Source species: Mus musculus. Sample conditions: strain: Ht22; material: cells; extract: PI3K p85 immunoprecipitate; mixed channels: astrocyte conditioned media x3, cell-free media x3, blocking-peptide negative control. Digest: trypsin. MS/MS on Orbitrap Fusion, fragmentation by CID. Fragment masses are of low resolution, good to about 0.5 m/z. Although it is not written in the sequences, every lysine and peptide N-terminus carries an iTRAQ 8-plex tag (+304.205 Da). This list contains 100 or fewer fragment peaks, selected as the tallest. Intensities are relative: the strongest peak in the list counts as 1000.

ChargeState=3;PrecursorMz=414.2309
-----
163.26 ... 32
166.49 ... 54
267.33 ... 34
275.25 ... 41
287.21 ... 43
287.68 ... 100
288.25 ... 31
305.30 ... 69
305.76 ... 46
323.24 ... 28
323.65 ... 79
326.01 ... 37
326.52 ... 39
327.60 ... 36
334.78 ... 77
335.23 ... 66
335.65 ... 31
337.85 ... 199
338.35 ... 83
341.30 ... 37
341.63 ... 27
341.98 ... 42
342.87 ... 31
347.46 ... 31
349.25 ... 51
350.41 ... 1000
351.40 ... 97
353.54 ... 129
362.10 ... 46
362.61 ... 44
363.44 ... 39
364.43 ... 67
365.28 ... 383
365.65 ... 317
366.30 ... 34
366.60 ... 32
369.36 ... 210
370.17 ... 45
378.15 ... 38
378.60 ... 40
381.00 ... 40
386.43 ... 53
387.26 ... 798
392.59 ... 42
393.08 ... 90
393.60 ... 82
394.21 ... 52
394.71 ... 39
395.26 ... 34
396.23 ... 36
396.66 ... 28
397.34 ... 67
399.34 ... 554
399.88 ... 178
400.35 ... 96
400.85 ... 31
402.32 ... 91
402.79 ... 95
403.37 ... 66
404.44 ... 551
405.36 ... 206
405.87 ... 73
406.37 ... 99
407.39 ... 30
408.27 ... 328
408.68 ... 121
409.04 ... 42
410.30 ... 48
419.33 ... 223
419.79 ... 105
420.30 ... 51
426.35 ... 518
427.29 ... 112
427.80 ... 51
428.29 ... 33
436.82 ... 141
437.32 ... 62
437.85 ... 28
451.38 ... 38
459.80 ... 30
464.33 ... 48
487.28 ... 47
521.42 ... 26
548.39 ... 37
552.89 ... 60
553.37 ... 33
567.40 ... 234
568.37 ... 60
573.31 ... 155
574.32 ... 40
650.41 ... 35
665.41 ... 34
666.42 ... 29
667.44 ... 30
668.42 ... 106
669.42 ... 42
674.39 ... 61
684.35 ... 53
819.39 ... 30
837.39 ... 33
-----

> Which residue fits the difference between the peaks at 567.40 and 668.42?
The gap is 101.02, which matches threonine (T), residue mass 101.05.

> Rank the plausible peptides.
* VYTM(+15.99)GPPR, probability 90%

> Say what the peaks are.
337.85 y6++ | 369.36 y3 | 370.17 y3 13C | 399.34 b4-H2O++ | 404.44 b1 | 405.36 b1 13C | 419.33 y7++ | 426.35 y4 | 427.29 y4 13C | 436.82 b5++ | 567.40 b2 | 568.37 b2 13C | 573.31 y5 | 574.32 y5 13C | 668.42 b3 | 669.42 b3 13C | 674.39 y6 | 837.39 y7

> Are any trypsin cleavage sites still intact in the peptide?
There are none.

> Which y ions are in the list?
y3, y4, y5, y6 and y7.

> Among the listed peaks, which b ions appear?
b1, b2, b3 and b5.